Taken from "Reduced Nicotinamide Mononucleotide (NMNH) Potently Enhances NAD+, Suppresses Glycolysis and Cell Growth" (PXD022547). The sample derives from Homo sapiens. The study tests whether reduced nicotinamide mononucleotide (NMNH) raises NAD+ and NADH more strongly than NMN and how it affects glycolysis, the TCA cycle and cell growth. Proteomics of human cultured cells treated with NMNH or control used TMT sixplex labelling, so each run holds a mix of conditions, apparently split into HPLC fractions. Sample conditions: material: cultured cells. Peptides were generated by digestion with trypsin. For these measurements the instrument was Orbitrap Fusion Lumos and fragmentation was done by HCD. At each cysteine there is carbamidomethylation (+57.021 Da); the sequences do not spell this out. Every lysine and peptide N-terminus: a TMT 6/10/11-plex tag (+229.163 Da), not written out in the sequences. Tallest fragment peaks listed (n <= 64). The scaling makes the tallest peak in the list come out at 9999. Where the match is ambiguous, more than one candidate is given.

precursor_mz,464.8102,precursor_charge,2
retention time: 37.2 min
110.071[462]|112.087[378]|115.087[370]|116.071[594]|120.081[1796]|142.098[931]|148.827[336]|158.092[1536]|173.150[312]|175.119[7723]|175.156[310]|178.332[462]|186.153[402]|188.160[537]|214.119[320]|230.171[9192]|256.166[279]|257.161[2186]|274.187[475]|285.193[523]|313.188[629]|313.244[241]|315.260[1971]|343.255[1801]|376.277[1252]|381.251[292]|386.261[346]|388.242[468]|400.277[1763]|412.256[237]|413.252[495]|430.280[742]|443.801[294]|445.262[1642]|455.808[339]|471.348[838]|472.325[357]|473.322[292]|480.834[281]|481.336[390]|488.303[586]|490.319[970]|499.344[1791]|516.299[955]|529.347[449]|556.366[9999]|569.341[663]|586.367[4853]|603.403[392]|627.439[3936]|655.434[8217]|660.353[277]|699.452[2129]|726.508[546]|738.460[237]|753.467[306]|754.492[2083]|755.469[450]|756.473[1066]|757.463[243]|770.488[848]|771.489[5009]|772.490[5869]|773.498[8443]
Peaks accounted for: 175.119 y(1) +R | 274.187 y(2) +V | 430.280 y(4) +GV | 529.347 y(5) +V | 586.367 y(6) +G | 343.255 b(1) +I | 400.277 b(2) +G | 499.344 b(3) +V | 556.366 b(4) +G | 655.434 b(5) +V | 158.092 y(1)-NH3 | 257.161 y(2)-NH3 | 413.252 y(4)-NH3 | 569.341 y(6)-NH3 | 481.336 b(3)-H2O | 315.260 a(1) | 471.348 a(3) | 627.439 a(5) | 455.808 precursor-H2O++ | 214.119 internal GVG | 256.166 internal VGV | 313.188 internal GVGV | 112.087 imm R-NH3 | 230.171 whole tag
Candidate peptides:
* IGVGVVR: near certain
Mass error: -1.1 ppm
Bond coverage: 6 of 6
Protein match: tRNA N6-adenosine threonylcarbamoyltransferase (OSGEP, Q9NPF4)
Organism: Homo sapiens
Neutral mass: 927.606 Da
Order taken from the database: none